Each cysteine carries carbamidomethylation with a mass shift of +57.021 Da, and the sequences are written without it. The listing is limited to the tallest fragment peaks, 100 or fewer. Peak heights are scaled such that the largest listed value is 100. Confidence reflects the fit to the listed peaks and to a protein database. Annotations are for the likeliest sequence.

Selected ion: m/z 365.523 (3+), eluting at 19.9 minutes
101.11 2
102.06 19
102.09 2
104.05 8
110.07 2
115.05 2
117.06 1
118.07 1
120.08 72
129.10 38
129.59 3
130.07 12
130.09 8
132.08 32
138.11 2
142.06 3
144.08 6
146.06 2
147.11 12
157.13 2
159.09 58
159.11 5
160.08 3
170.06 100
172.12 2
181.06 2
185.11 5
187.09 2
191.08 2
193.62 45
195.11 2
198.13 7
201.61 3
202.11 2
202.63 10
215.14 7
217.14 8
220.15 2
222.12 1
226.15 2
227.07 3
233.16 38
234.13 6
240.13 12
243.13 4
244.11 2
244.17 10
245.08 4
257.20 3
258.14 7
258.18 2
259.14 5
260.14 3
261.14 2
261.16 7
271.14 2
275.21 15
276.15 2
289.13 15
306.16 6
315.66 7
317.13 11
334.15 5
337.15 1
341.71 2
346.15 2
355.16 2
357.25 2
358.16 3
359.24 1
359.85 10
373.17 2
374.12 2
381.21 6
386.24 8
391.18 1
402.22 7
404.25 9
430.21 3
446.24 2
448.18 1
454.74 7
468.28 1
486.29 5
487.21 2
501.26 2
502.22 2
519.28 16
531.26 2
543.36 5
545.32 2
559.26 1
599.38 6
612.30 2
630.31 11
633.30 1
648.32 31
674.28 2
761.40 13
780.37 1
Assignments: y1 +K 147.11 | y2 +K 275.21 | y2²⁺ 138.11 | y3 +E 404.25 | y3²⁺ 202.63 | y4 +D 519.28 | y4²⁺ 260.14 | y5 +E 648.32 | y6 +L 761.40 | y6²⁺ 381.21 | y7²⁺ +F 454.74 | b2 +WF 334.15 | y1-H2O 129.10 | y1-NH3 130.09 | y2-H2O 257.20 | y2-NH3 258.18 | y2-NH3²⁺ 129.59 | y3-H2O 386.24 | y3-H2O²⁺ 193.62 | y4-H2O 501.26 | y5-H2O 630.31 | y5-H2O²⁺ 315.66 | a2 306.16 | p-NH3³⁺ 359.85 | int LE-CO 215.14 | int ED-H2O 227.07 | int FL-CO 233.16 | int EK-H2O 240.13 | int LE 243.13 | int ED 245.08 | int EK 258.14 | int FL 261.16 | int DEK-H2O 355.16 | int LED 358.16 | int DEK 373.17 | int EDE 374.12 | int LEDE 487.21 | int EDEK 502.22 | immonium K 101.11 | immonium E 102.06 | immonium F 120.08 | immonium W 159.09
Candidate: WFLEDEKK, 99%
Modifications: none; Calculated mass: 1093.5444 Da; Share of listed intensity explained: 61%; Measured neutral mass: 1093.547 Da; Residues the ladder does not order: none

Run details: Sample: Mus musculus. Serum-free conditioned medium (24 h) concentrated with 3-kDa filter; 10 µg SDS-PAGE, <40 kDa region cut into ten bands, in-gel trypsin digestion; nanoLC-MS/MS on Q Exactive, data-dependent top-15. Sample conditions: strain: immortalized brown preadipocytes; material: conditioned medium of differentiated brown adipocytes; medium: serum-free medium, 24 h; extract: 3-kDa concentrated secreted proteins, in-gel tryptic digest. Enzymatic digestion was performed using trypsin. For these measurements the instrument was Q Exactive.